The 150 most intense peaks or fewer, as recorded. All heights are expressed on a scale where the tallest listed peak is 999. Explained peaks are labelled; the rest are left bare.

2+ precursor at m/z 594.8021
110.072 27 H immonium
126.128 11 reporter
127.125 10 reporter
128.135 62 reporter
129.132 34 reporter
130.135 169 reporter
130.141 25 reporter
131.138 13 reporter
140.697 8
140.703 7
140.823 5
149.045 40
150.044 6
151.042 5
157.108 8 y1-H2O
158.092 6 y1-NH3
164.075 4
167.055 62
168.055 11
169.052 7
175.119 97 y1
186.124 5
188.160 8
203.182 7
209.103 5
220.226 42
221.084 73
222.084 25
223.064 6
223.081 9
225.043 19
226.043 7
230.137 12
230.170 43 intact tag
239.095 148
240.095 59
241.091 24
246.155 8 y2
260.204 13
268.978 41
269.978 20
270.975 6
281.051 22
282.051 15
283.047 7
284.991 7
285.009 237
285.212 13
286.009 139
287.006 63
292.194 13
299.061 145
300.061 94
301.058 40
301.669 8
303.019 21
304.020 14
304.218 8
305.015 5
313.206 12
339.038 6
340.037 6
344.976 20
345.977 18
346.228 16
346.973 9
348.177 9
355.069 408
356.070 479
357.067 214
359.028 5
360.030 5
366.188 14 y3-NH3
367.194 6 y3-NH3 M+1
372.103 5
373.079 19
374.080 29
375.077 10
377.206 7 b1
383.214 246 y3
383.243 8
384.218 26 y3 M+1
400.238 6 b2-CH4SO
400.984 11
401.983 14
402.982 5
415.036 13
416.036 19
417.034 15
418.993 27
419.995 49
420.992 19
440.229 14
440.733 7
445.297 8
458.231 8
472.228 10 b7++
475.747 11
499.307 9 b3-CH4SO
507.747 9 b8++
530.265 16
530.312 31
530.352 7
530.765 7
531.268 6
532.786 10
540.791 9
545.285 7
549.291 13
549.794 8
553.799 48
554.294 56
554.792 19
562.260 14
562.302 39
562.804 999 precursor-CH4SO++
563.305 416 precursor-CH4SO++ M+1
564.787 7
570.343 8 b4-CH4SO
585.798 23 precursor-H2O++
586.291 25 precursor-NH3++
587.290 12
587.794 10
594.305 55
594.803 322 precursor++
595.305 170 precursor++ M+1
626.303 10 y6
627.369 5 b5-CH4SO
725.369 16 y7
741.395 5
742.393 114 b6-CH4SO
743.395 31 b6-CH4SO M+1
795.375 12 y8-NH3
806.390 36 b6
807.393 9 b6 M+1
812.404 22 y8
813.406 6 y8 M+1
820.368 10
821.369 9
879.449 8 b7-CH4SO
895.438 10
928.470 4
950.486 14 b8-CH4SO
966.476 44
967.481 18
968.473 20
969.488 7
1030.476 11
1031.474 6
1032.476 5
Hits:
1. (+229.16)-M(+15.99)SVAGDHAR | 0.60

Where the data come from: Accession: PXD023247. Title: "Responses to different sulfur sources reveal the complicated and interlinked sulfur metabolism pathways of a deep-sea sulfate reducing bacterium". The sample material stems from Oceanidesulfovibrio marinus. Sample conditions: run type: fraction series; strain: CS1; material: cells. The enzyme used for digestion was trypsin. Acquired on Q Exactive Plus with HCD.